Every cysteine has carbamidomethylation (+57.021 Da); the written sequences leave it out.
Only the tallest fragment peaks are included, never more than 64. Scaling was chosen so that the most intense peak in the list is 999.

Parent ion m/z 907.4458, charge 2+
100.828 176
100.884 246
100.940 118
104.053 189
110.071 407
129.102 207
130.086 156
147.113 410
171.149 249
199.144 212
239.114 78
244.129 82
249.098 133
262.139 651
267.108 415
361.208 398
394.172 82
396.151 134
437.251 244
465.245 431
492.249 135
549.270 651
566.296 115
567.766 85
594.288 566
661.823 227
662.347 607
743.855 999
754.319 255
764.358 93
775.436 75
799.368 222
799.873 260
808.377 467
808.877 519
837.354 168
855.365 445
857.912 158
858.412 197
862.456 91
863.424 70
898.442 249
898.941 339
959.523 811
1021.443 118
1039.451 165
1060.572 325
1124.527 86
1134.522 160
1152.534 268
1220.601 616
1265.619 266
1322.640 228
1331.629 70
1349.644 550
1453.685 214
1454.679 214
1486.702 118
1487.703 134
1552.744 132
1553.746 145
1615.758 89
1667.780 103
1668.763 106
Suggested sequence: VVEHECTPSILGMVDK
Posterior probability: 0.99
Alternatives: none in contention
Modified residues: only the fixed ones
Calculated mass: 1812.8750 Da
Precursor mass error: +1.1 ppm
Backbone bonds with an ion: 14 of 15
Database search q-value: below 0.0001
From protein: Large ribosomal subunit protein uL30 (rpmD, A0A139L2S0)
Protein's organism: Bacteroides intestinalis
Precursor neutral mass: 1812.877 Da
Order not shown by the fragments: P8-S9
Fragment assignments:
* 743.855 = y13^2+
* 959.523 = y9
* 262.139 = y2
* 549.270 = y5
* 1220.601 = y11
* 662.347 = y6
* 594.288 = b5
* 1349.644 = y12
* 808.877 = y14^2+ isotope
* 808.377 = y14^2+
* 855.365 = b7
* 465.245 = b4
* 267.108 = EH internal
* 147.113 = y1
* 110.071 = immonium H
* 361.208 = y3
* 898.941 = prec-18^2+ isotope
* 1060.572 = y10
* 1152.534 = b10
* 1265.619 = b11
* 799.873 = y14-18^2+ isotope
* 754.319 = b6
* 171.149 = a2
* 898.442 = prec-18^2+
* 437.251 = a4
* 1322.640 = b12
* 661.823 = b12^2+
* 799.368 = y14-18^2+
* 1454.679 = b13 isotope
* 1453.685 = b13
* 199.144 = b2
* 129.102 = y1-18
* 858.412 = y15^2+ isotope
* 104.053 = immonium M
* 837.354 = b7-18
* 1039.451 = b9
* 1134.522 = b10-18
* 857.912 = y15^2+
* 130.086 = y1-17
* 1553.746 = b14 isotope
* 492.249 = y4
* 396.151 = EHE internal
* 1487.703 = y13 isotope
* 249.098 = EH-18 internal
* 1552.744 = b14
* 1021.443 = b9-18
* 1486.702 = y13
* 566.296 = a5
* 1667.780 = b15
* 1615.758 = y14
* 567.766 = b10-18^2+
* 244.129 = y2-18
* 239.114 = EH-28 internal
* 775.436 = y7
* 1331.629 = y12-18

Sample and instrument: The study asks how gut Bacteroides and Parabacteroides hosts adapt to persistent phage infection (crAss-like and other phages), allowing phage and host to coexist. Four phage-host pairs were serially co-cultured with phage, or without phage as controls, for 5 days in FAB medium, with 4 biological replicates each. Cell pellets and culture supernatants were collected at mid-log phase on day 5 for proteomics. The enzyme used for digestion was trypsin. Spectra were acquired by HCD fragmentation; the instrument was Orbitrap Exploris 480.